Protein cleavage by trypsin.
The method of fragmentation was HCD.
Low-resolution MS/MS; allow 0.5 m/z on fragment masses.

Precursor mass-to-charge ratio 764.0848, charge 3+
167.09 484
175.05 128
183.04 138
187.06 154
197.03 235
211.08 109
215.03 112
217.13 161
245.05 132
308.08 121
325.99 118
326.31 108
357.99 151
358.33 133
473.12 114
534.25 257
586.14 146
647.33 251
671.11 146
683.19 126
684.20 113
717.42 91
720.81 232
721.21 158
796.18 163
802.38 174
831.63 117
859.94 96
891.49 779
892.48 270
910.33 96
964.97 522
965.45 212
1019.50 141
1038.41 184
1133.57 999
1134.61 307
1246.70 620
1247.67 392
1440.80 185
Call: LTFPLDYH[Carbamidomethyl]LNQPFIFVLR
Posterior probability: 0.85
Other candidates: LTFPLDYH[Carbamidomethyl]LNQPFLFVLR - 0.05
Modifications: carbamidomethylation on H8 | Chemical formula: C112H164N26O26 | Monoisotopic mass: 2289.2310 Da | Precursor error: +0.7 ppm | Matched intensity: 66% | Bonds covered: 12 of 17 | Residues the ladder does not order: L1-T2, P4-L5, P12-F13, F15-L17
Peak annotations (first sequence): y(1) at 175.05, a(2) at 187.06, b(2)-H2O at 197.03, b(2) at 215.03, y(4) at 534.25, y(5) at 647.33, y(11)++ at 720.81, y(12)++ at 802.38, y(13)++ at 859.94, y(7) at 891.49, y(7) iso1 at 892.48, y(15)++ at 964.97, y(8) at 1019.50, y(16)++ at 1038.41, y(9) at 1133.57, y(9) iso1 at 1134.61, y(10) at 1246.70, y(10) iso1 at 1247.67, y(11) at 1440.80